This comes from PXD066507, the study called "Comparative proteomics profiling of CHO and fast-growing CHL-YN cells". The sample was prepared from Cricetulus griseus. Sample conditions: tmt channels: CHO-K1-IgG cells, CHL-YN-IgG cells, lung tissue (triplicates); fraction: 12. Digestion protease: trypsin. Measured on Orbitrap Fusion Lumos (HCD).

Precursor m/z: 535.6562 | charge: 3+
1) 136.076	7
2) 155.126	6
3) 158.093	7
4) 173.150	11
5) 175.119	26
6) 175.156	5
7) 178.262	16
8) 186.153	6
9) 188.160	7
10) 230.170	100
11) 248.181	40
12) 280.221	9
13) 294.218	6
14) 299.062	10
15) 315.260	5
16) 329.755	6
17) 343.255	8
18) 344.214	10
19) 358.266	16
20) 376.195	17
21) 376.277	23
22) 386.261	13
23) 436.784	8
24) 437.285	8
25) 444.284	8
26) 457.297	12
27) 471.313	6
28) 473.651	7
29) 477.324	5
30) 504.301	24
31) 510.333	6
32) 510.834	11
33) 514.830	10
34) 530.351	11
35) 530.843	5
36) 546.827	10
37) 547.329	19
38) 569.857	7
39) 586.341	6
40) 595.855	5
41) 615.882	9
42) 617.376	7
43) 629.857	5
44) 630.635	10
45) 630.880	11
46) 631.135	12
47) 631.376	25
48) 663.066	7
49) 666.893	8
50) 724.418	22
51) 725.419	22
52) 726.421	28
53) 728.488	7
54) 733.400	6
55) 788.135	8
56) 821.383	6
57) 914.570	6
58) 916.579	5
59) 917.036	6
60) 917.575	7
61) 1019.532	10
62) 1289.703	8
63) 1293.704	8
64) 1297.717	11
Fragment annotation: 175.12 y1; 733.40 y7; 294.22 b1++; 436.78 b4++; 546.83 b6++; 158.09 y1-NH3; 136.08 imm Y; 230.17 tag ion; 437.29 b4++ isotope
Peptide candidates:
  [TMT6plex]-K[TMT6plex]GVEYGPAAVR: good, 90%
Modifications: a TMT 6/10/11-plex tag on the N-terminus and a TMT 6/10/11-plex tag on K1
Molecular formula: C67[13C]8H123N17[15N]2O19
Theoretical neutral mass: 1603.9452 Da
Bonds covered: 4 of 10
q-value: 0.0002
Protein match: Arginase (Arg2, A0A061I0U3)
Protein positions: 40-50
Precursor neutral mass: 1603.947 Da
Stretches of unproven order: G2-E4, Y5-G6, P7-V10